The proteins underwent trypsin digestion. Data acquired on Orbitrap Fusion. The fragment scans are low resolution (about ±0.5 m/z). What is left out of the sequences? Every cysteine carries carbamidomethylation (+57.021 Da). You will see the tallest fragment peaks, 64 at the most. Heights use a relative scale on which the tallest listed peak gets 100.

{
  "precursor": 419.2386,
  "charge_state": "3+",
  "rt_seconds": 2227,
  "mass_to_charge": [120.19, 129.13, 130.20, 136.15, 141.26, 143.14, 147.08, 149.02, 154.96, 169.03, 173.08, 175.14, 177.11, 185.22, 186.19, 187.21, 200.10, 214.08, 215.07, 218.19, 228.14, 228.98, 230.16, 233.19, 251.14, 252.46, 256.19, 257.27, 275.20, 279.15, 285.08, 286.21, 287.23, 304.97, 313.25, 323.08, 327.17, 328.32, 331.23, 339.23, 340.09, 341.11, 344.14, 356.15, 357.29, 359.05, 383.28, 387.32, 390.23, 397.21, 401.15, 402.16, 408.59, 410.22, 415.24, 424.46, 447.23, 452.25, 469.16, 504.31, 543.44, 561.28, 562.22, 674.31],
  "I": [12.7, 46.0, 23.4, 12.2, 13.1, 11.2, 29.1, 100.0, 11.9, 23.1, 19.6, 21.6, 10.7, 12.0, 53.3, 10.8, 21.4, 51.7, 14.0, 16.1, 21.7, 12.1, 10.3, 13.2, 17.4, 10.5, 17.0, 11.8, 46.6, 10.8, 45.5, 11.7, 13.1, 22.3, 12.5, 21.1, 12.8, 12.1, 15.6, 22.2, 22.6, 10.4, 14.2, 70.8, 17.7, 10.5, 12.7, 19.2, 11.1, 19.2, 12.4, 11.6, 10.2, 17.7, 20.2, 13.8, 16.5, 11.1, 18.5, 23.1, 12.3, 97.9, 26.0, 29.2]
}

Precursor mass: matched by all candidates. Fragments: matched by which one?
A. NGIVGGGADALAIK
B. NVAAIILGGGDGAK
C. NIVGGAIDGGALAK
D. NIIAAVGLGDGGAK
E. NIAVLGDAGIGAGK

Select B (NVAAIILGGGDGAK). Per candidate, the matched b and y ions number 5 for A, 13 for B, 8 for C, 10 for D and 4 for E.

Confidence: 99%
Peaks accounted for: 147.08 (y1 +K), 218.19 (y2 +A), 275.20 (y3 +G), 390.23 (y4 +D), 447.23 (y5 +G), 504.31 (y6 +G), 561.28 (y7 +G), 674.31 (y8 +L), 214.08 (b2 +NV), 285.08 (b3 +A), 356.15 (b4 +A), 469.16 (b5 +I), 129.13 (y1-H2O), 200.10 (y2-H2O), 452.25 (b5-NH3), 186.19 (a2), 357.29 (b4 isotope), 562.22 (y7 isotope)